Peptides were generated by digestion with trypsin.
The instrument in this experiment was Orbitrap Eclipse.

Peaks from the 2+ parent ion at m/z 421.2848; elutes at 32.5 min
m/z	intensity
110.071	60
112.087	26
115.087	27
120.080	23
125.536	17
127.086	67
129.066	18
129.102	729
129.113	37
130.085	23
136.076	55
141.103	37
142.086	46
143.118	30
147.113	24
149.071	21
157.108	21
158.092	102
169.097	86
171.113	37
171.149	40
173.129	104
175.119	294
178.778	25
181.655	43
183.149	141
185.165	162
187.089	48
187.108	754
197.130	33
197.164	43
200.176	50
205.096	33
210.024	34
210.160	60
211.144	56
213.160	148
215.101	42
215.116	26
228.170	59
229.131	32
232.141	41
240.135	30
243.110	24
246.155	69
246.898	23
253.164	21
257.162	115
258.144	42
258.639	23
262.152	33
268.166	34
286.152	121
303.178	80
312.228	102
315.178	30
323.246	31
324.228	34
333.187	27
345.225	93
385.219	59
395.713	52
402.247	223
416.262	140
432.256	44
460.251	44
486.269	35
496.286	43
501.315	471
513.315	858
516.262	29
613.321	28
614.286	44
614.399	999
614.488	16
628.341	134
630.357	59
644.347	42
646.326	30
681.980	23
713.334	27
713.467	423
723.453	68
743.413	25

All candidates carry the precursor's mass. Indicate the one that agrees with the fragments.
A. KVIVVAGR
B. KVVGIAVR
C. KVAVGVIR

KVIVVAGR, choice A.

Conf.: very strong, 99%
Ions assigned:
| m/z | ion |
|---|---|
| 112.087 | imm. R-NH3 |
| 129.113 | imm. R |
| 157.108 | y1-H2O |
| 158.092 | y1-NH3 |
| 175.119 | y1 |
| 200.176 | a2 |
| 210.160 | b2-H2O |
| 211.144 | b2-NH3 |
| 215.116 | y2-NH3 |
| 228.170 | b2 |
| 232.141 | y2 |
| 286.152 | y3-NH3 |
| 303.178 | y3 |
| 312.228 | internal-VIV |
| 323.246 | b3-H2O |
| 324.228 | b3-NH3 |
| 385.219 | y4-NH3 |
| 402.247 | y4 |
| 501.315 | y5 |
| 614.399 | y6 |
| 713.467 | y7 |
Probably co-isolated: DVDPAVAR (2+, m/z 421.72): b2 215.101, y2 246.155, y3 345.225, y4 416.262, y5 513.315, y6 628.341